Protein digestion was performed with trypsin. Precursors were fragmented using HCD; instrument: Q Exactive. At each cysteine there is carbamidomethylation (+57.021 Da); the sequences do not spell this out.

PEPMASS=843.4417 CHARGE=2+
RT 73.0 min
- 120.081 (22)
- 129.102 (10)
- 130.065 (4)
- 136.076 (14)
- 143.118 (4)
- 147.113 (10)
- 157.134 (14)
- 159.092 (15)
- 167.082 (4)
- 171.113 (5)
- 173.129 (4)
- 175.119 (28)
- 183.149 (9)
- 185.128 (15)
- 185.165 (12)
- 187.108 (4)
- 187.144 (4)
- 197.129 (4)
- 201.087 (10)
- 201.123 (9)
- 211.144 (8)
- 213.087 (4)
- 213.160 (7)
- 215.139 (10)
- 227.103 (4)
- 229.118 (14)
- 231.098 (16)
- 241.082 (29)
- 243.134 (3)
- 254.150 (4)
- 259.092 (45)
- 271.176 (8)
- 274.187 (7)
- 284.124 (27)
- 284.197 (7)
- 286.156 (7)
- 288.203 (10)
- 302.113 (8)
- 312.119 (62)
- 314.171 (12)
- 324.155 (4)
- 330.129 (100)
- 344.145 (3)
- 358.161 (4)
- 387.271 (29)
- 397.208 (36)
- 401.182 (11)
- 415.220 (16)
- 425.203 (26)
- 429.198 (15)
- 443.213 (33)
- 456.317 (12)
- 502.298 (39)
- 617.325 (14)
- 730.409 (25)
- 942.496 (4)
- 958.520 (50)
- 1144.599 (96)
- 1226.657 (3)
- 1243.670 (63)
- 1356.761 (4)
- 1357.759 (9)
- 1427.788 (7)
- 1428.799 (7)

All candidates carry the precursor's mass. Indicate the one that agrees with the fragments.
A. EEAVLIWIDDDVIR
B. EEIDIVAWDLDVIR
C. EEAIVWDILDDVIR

EEAIVWDILDDVIR, choice C. Ion matches (b and y): 11 for A, 7 for B and 14 for C.

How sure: 0.99
Labelled peaks:
ion	m/z
int(AI-CO)	157.134
immonium W	159.092
y1	175.119
int(AI)	185.128
int(IV-CO)	185.165
int(EA)	201.087
int(DI-CO)	201.123
int(IV)	213.160
int(DI)	229.118
a2	231.098
b2-H2O	241.082
b2	259.092
y2-NH3	271.176
int(AIV)	284.197
int(VW)	286.156
y2	288.203
int(WD)	302.113
b3-H2O	312.119
int(EAI)	314.171
b3	330.129
int(LDD)	344.145
y3	387.271
int(VWD)	401.182
a4	415.220
b4-H2O	425.203
b4	443.213
y4	502.298
y5	617.325
y6	730.409
y8	958.520
y9	1144.599
y10	1243.670
y11	1356.761
y12	1427.788
y12 isotope	1428.799